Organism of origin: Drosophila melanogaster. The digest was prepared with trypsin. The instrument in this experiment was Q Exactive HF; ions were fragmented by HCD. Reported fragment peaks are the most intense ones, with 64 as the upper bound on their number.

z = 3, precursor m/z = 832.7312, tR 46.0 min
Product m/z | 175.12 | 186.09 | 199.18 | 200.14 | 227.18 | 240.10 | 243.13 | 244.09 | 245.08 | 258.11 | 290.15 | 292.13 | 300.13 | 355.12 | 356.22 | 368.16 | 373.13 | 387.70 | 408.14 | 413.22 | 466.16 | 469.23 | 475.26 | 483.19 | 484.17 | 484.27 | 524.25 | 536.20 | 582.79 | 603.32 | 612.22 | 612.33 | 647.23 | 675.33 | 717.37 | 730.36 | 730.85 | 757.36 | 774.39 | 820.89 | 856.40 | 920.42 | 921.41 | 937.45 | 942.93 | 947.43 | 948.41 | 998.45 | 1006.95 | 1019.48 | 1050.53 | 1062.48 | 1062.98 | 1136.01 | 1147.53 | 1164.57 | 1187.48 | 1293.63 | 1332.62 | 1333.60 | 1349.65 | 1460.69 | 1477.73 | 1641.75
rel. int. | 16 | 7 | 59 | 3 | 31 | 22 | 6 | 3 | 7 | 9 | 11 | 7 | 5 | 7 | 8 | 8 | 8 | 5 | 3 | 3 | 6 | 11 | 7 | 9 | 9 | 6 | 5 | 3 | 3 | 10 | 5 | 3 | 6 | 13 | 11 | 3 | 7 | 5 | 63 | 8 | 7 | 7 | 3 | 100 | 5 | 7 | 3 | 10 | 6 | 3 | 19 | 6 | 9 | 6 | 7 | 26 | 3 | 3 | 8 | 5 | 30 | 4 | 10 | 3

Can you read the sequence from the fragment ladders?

Precursor record: m/z 832.7312 | charge 3+ | neutral mass 2495.172 Da.

From a start of water plus a proton (19.018), the y ions read from the C-terminal end:
y1 175.12: +156.10 = R
y2 290.15: +115.03 = D
y3 475.26: +185.11 = K(+57.02)
y4 603.32: +128.06 = Q
y5 717.37: +114.05 = N
y6 774.39: +57.02 = G
y7 937.45: +163.06 = Y
y8 1050.53: +113.08 = L/I
y9 1164.57: +114.04 = N
y11 1349.65: +185.08 = possibly A + N, or G + Q
y12 1477.73: +128.08 = Q
Gap between the last y ion and the whole peptide (MH+): 1018.45 = a stretch of undetermined residues

b ladder from the N-terminus, baseline proton = 1.007:
b2 227.18: +226.17 = perhaps L/I + L/I
b3 356.22: +129.04 = E
b4 484.27: +128.05 = Q
b5 612.33: +128.06 = Q
b7 856.40: +244.07 = possibly D + E, or M(+15.99) + P
b8 1019.48: +163.08 = Y
b9 1147.53: +128.05 = Q
b11 1332.62: +185.09 = possibly A + N, or G + Q

Partial sequence: <226.17>EQQ<244.07>YQ<185.09>NLYGNQK(cam)DR. L is written for L/I.

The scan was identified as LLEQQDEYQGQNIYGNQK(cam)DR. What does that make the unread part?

226.17 Da is LL, whose residues add up to 226.168.
244.07 Da is DE, whose residues add up to 244.070.
185.09 Da is GQ, whose residues add up to 185.080.
Whole peptide: calculated 2495.168 Da, measured 2495.172.

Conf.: probable
Annotation: y1 at 175.12, internal QG at 186.09, a2 at 199.18, b2 at 227.18, internal EQ-H2O at 240.10, internal LE at 243.13, internal QD at 244.09, internal DE at 245.08, internal EQ at 258.11, y2 at 290.15, internal YQ at 292.13, internal GQN at 300.13, internal QDE-H2O at 355.12, b3 at 356.22, internal QDE at 373.13, y6++ at 387.70, internal DEY at 408.14, internal GQNI at 413.22, y7++ at 469.23, y3 at 475.26, b4 at 484.27, internal QDEY at 536.20, y9++ at 582.79, y4 at 603.32, b5 at 612.33, y11++ at 675.33, y5 at 717.37, y12-H2O++ at 730.36, y12-NH3++ at 730.85, y6-NH3 at 757.36, y6 at 774.39, y13++ at 820.89, b7 at 856.40, y7-NH3 at 920.42, y7 at 937.45, y15++ at 942.93, y16-NH3++ at 998.45, y16++ at 1006.95, b8 at 1019.48, y8 at 1050.53, y17-NH3++ at 1062.48, y17-NH3++ isotope at 1062.98, b9 at 1147.53, y9 at 1164.57, b11 at 1332.62, y11 at 1349.65, y12-NH3 at 1460.69, y12 at 1477.73